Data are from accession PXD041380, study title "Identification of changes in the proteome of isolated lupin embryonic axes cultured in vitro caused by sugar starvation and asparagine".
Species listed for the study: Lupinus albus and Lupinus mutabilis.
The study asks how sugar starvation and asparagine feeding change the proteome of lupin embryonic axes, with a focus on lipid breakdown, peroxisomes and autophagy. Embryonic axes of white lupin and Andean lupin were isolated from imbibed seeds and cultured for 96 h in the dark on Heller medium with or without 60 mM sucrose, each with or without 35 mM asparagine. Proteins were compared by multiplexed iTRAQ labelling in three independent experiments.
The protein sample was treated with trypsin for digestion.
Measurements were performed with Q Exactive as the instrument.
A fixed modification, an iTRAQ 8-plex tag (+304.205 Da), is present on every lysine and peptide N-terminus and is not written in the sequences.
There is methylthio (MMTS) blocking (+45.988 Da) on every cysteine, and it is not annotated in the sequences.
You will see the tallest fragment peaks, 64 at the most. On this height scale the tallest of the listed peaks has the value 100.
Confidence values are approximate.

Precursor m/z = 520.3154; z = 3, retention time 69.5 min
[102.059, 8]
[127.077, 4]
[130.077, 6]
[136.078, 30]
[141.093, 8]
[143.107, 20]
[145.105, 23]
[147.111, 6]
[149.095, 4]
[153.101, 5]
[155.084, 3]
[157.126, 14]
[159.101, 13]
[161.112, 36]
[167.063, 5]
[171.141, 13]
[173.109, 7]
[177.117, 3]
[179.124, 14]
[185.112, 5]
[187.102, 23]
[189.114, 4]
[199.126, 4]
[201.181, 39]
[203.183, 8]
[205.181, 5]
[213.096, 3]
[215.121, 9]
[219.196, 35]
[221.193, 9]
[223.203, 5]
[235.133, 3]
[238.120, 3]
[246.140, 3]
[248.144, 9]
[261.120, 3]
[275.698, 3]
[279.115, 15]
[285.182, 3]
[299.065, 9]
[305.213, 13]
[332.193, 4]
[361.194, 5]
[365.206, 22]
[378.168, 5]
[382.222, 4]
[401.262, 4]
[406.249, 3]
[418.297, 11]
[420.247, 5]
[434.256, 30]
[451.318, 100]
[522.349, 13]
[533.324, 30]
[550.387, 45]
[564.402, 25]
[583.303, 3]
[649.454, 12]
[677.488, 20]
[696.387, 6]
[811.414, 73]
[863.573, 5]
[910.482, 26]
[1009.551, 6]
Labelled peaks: 451.318 y1, 550.387 y2, 275.698 y2 2+, 649.454 y3, 434.256 b1, 533.324 b2, 696.387 b3, 811.414 b4, 910.482 b5, 1009.551 b6, 378.168 internal VYD, 136.078 Imm-Y, 305.213 intact tag
Proposed peptide: EVYDVVVK (confidence 99%)
Elemental formula: C58[13C]14H119N15[15N]2O20
Monoisotopic mass: 1557.9228 Da
Share of listed intensity explained: 43%
Source protein: Long-chain-fatty-acid--CoA ligase (LLUT_LOCUS33076, A0AAV1YD82)
Position in protein: 83-90
Precursor neutral mass: 1557.924 Da
Order not shown by the fragments: none